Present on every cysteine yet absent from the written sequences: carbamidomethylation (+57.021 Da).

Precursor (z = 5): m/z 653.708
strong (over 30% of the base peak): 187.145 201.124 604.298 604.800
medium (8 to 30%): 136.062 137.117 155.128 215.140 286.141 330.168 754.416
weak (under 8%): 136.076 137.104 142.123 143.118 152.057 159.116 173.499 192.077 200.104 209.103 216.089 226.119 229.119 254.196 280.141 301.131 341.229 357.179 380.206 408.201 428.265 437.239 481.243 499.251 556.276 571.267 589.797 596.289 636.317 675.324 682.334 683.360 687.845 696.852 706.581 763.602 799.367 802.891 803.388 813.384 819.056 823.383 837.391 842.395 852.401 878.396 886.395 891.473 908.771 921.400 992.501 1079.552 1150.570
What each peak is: no assignments
Best match: none found
Precursor neutral mass: 3263.504 Da

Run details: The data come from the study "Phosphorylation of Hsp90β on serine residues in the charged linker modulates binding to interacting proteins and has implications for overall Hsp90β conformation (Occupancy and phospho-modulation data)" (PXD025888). Taxon: Homo sapiens. Measurements were performed with Orbitrap Fusion as the instrument.